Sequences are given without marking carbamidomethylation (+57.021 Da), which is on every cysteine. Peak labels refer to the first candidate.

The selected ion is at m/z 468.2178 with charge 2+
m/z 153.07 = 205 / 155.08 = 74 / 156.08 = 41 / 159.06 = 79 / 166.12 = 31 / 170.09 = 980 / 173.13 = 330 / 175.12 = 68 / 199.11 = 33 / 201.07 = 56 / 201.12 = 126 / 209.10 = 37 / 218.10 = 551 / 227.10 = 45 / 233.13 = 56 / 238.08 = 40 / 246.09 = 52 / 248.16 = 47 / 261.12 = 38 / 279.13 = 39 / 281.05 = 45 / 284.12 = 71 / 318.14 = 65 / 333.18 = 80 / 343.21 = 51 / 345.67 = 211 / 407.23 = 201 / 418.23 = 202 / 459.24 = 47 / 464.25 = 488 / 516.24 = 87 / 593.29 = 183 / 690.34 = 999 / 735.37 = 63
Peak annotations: 407.23 = y3 +PYK | 464.25 = y4 +G | 593.29 = y5 +E | 690.34 = y6 +P | 345.67 = y6(2+) | 246.09 = b2 +NM | 218.10 = a2 | 155.08 = int(GP) | 199.11 = int(PE-CO) | 227.10 = int(PE) | 233.13 = int(PY-CO) | 261.12 = int(PY) | 284.12 = int(PEG) | 318.14 = int(GPY)
Assignment: NMPEGPYK
Confidence in the match: 99%
Lower-ranked matches: none
Monoisotopic mass: 934.4219 Da
Explained intensity: 54%
Bond coverage: 4 of 7
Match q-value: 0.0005
Source protein: NADH-quinone oxidoreductase subunit C/D (nuoC, Q9I0J9)
Protein positions: 480-487
Species: Pseudomonas aeruginosa

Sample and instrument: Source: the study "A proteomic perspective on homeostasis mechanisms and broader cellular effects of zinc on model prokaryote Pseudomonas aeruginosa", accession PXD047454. Species of origin: Pseudomonas aeruginosa PAO1. The digesting enzyme was trypsin. The mass spectrometer was Q Exactive.